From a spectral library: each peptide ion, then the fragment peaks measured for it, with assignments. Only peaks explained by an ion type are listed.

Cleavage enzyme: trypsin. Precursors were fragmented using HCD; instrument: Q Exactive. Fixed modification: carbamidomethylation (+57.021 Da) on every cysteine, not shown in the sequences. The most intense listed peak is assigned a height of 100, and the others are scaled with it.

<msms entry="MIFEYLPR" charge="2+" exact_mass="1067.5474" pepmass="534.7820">
<ions>
<ion mz="217.136" intensity="100" ann="a2"/>
<ion mz="824.428" intensity="48" ann="y6"/>
<ion mz="86.097" intensity="33" ann="Imm-L/I"/>
<ion mz="120.081" intensity="30" ann="Imm-F"/>
<ion mz="104.053" intensity="28" ann="Imm-M"/>
<ion mz="548.318" intensity="26" ann="y4"/>
<ion mz="245.131" intensity="17" ann="b2"/>
<ion mz="255.144" intensity="15" ann="y2-NH3"/>
<ion mz="677.360" intensity="15" ann="y5"/>
<ion mz="272.171" intensity="12" ann="y2"/>
<ion mz="277.118" intensity="12" ann="int. FE"/>
<ion mz="249.123" intensity="10" ann="int. FE-CO"/>
<ion mz="175.119" intensity="7" ann="y1"/>
<ion mz="136.075" intensity="7" ann="Imm-Y"/>
<ion mz="440.180" intensity="6" ann="int. FEY"/>
<ion mz="385.255" intensity="5" ann="y3"/>
<ion mz="937.512" intensity="4" ann="y7"/>
<ion mz="102.055" intensity="3" ann="Imm-E"/>
<ion mz="659.349" intensity="2" ann="y5-H2O"/>
<ion mz="84.045" intensity="2" ann="Imm-E-H2O"/>
<ion mz="211.144" intensity="2" ann="int. LP"/>
<ion mz="183.149" intensity="2" ann="int. LP-CO"/>
<ion mz="392.199" intensity="2" ann="b3"/>
</ions>
</msms>
Confidence in the match: very strong

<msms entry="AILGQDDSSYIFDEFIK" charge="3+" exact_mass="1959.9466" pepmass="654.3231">
<ions>
<ion mz="136.076" intensity="100" ann="Imm-Y"/>
<ion mz="798.402" intensity="88" ann="y6"/>
<ion mz="157.133" intensity="66" ann="a2"/>
<ion mz="392.144" intensity="55" ann="int. FDE"/>
<ion mz="299.171" intensity="49" ann="int. LGQ"/>
<ion mz="185.128" intensity="39" ann="b2"/>
<ion mz="260.196" intensity="34" ann="y2"/>
<ion mz="242.186" intensity="33" ann="y2-H2O"/>
<ion mz="651.334" intensity="33" ann="y5"/>
<ion mz="911.486" intensity="31" ann="y7"/>
<ion mz="147.113" intensity="28" ann="y1"/>
<ion mz="539.213" intensity="24" ann="int. FDEF"/>
<ion mz="536.307" intensity="21" ann="y4"/>
<ion mz="263.102" intensity="21" ann="int. FD"/>
<ion mz="186.087" intensity="18" ann="int. GQ"/>
<ion mz="407.264" intensity="17" ann="y3"/>
<ion mz="245.076" intensity="17" ann="int. DE"/>
<ion mz="412.254" intensity="15" ann="int. ILGQ"/>
<ion mz="483.292" intensity="14" ann="b5"/>
<ion mz="414.198" intensity="11" ann="int. LGQD"/>
</ions>
</msms>
Confidence in the match: very strong

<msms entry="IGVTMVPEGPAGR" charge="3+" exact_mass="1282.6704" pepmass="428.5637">
<ions>
<ion mz="457.251" intensity="100" ann="y5"/>
<ion mz="683.346" intensity="86" ann="y7"/>
<ion mz="342.177" intensity="58" ann="y7^2+"/>
<ion mz="175.119" intensity="52" ann="y1"/>
<ion mz="199.107" intensity="47" ann="int. PE-CO"/>
<ion mz="586.293" intensity="36" ann="y6"/>
<ion mz="227.102" intensity="29" ann="int. PE"/>
<ion mz="400.230" intensity="25" ann="y4"/>
<ion mz="104.053" intensity="24" ann="Imm-M"/>
<ion mz="258.144" intensity="24" ann="int. GVT"/>
<ion mz="233.095" intensity="22" ann="int. TM"/>
<ion mz="240.134" intensity="21" ann="int. GVT-H2O"/>
<ion mz="169.097" intensity="19" ann="int. PA"/>
<ion mz="389.185" intensity="18" ann="int. GVTM"/>
<ion mz="303.177" intensity="18" ann="y3"/>
<ion mz="141.102" intensity="17" ann="int. PA-CO"/>
<ion mz="158.092" intensity="16" ann="y1-NH3"/>
<ion mz="484.258" intensity="15" ann="b5-H2O"/>
<ion mz="502.267" intensity="14" ann="b5"/>
<ion mz="353.218" intensity="14" ann="b4-H2O"/>
<ion mz="143.118" intensity="13" ann="a2"/>
<ion mz="226.118" intensity="13" ann="int. GPA"/>
<ion mz="102.055" intensity="13" ann="Imm-E"/>
<ion mz="284.124" intensity="12" ann="int. PEG"/>
<ion mz="200.619" intensity="12" ann="y4^2+"/>
</ions>
</msms>
Confidence in the match: very strong